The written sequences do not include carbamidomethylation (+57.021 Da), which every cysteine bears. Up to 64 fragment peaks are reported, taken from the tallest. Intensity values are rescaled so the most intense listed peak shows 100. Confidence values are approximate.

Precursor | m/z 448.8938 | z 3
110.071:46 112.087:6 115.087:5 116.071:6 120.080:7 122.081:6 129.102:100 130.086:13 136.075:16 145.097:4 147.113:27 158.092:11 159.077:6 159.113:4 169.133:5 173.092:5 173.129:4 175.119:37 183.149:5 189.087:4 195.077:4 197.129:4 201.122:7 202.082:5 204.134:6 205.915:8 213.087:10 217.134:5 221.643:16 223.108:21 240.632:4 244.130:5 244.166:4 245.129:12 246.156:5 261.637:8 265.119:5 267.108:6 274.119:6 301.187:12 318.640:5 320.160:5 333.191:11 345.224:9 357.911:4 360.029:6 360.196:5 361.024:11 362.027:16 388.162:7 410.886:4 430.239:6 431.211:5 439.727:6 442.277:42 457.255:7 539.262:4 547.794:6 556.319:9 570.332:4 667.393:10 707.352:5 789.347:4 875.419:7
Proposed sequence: SYHEGSKNPVAR (very high, 99%)
Modifications: none | Molecular formula: C57H89N19O19 | Calculated mass: 1343.6582 Da | Error: +1.0 ppm | Explained intensity: 37% | Cleavages seen: 7 of 11 | Measured neutral mass: 1343.660 Da | Specificity: one end was not made by the enzyme | Residues whose order the peaks leave open: S1-Y2, E4-K7
Interpreted peaks:
| m/z | ion |
|---|---|
| 175.119 | y1 |
| 246.156 | y2 |
| 345.224 | y3 |
| 442.277 | y4 |
| 221.643 | y4^2+ |
| 556.319 | y5 |
| 547.794 | y10^2+ |
| 388.162 | b3 |
| 789.347 | b7 |
| 158.092 | y1-NH3 |
| 667.393 | y6-NH3 |
| 223.108 | a2 |
| 110.071 | H immonium |
| 112.087 | R-NH3 immonium |
| 136.075 | Y immonium |

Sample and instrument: Sample details: organism: human gut metagenome; material: feces (ex vivo cultured gut microbiota). Proteins were digested with trypsin. Instrument: Orbitrap Exploris 480; fragmentation: HCD.